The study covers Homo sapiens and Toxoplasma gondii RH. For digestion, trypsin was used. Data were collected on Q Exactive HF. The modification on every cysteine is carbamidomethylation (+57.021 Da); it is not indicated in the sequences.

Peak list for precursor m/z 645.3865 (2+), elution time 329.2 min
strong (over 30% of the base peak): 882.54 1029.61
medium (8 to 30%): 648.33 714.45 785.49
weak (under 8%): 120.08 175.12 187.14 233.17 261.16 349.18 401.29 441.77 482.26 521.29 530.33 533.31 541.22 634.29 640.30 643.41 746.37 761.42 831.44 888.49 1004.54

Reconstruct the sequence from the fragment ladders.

A neutral mass of 1288.758 Da follows from the precursor at m/z 645.3865 with charge 2+.

For the y series, read from the C-terminus and start from water plus a proton (19.018):
y1 175.12: +156.10 = R
y3 401.29: +226.17 = maybe L/I + L/I
y4 530.33: +129.04 = E
y5 643.41: +113.08 = L/I
y6 714.45: +71.04 = A
y7 785.49: +71.04 = A
y8 882.54: +97.05 = P
y9 1029.61: +147.07 = F
Final y -> MH+: 260.16 = a gap that fits F + L/I (order open)

Combined: {260.16}FPAALE{226.17}R. These steps give only the mass of each gap. Leu and Ile weigh the same, so both are written L.

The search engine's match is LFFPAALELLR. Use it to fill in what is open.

260.16 Da is LF, whose residues add up to 260.152.
226.17 Da is LL, whose residues add up to 226.168.
The whole peptide comes to 1288.754 Da, against 1288.758 measured.

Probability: 0.99
Matched peaks: y1+ +R 175.12 | y3+ +LL 401.29 | y4+ +E 530.33 | y5+ +L 643.41 | y6+ +A 714.45 | y7+ +A 785.49 | y8+ +P 882.54 | y8++ 441.77 | y9+ +F 1029.61 | b2+ +LF 261.16 | a2+ 233.17 | PAALE internal 482.26 | imm(F) 120.08